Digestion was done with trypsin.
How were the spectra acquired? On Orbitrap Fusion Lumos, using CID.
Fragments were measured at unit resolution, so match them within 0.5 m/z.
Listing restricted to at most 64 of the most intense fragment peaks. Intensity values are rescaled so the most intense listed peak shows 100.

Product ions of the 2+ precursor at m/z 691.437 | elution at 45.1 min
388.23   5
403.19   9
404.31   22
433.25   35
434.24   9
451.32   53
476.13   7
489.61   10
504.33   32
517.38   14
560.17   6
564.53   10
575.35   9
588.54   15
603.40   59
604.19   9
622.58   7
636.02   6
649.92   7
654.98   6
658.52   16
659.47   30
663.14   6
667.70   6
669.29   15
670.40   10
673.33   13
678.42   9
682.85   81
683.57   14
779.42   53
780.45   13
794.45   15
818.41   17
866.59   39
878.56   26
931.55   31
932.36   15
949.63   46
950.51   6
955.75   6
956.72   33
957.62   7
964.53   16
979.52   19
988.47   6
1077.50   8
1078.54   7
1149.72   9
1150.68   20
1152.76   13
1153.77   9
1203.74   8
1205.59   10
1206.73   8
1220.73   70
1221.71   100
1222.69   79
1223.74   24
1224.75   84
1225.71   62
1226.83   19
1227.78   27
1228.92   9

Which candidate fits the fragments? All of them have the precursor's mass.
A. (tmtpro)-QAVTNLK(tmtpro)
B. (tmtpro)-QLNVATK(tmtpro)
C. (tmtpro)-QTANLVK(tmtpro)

Option A. Counting the matched b and y ions gives 11 for A, 4 for B and 5 for C.

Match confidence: very strong
Identified fragments: [(451.32, "y1"), (564.53, "y2"), (678.42, "y3"), (779.42, "y4"), (878.56, "y5"), (949.63, "y6"), (433.25, "b1"), (504.33, "b2"), (603.40, "b3"), (818.41, "b5"), (931.55, "b6"), (575.35, "a3"), (682.85, "p-H2O 2+"), (780.45, "y4 13C"), (932.36, "b6 13C"), (950.51, "y6 13C")]